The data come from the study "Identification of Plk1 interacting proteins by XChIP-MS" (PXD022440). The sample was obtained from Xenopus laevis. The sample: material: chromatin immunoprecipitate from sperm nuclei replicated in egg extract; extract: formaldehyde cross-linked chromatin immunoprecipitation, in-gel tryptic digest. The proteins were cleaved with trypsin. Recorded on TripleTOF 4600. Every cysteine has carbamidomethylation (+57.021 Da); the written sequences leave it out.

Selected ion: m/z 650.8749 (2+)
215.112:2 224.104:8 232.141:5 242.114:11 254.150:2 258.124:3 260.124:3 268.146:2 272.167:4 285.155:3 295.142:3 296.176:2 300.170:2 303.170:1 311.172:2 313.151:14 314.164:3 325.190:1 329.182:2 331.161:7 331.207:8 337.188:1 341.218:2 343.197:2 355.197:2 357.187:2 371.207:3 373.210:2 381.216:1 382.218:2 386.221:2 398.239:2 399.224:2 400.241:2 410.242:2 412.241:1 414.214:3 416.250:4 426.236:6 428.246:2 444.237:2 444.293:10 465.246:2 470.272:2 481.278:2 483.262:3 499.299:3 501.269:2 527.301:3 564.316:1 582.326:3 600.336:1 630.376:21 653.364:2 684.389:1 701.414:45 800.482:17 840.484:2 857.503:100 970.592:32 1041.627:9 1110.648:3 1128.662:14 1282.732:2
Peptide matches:
1) ATSALGVAWIVGR 99%
PTMs: none
Elemental formula: C59H97N17O16
Intensity explained: 84%
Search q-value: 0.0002
Residues the ladder does not order: A1-T2, G12-R13
Peak assignments:
215.112 2 y2-NH3
224.104 8 unknown
232.141 5 y2
242.114 11 b3-H2O
254.150 2 unknown
258.124 3 internal AW
260.124 3 b3
268.146 2 unknown
272.167 4 unknown
285.155 3 unknown
295.142 3 unknown
296.176 2 unknown
300.170 2 internal WI
303.170 1 a4
311.172 2 unknown
313.151 14 b4-H2O
314.164 3 unknown
325.190 1 unknown
329.182 2 internal SALG
331.161 7 b4
331.207 8 y3
337.188 1 unknown
341.218 2 internal ALGV
343.197 2 unknown
355.197 2 unknown
357.187 2 unknown
371.207 3 internal AWI
373.210 2 internal TSAL
381.216 1 unknown
382.218 2 unknown
386.221 2 unknown
398.239 2 unknown
399.224 2 unknown
400.241 2 unknown
410.242 2 unknown
412.241 1 unknown
414.214 3 internal GVAW
416.250 4 a5
426.236 6 b5-H2O
428.246 2 unknown
444.237 2 b5
444.293 10 y4
465.246 2 unknown
470.272 2 unknown
481.278 2 unknown
483.262 3 b6-H2O
499.299 3 unknown
501.269 2 b6
527.301 3 unknown
564.316 1 unknown
582.326 3 b7-H2O
600.336 1 b7
630.376 21 y5
653.364 2 b8-H2O
684.389 1 y6-NH3
701.414 45 y6
800.482 17 y7
840.484 2 y8-NH3
857.503 100 y8
970.592 32 y9
1041.627 9 y10
1110.648 3 y11-H2O
1128.662 14 y11
1282.732 2 unknown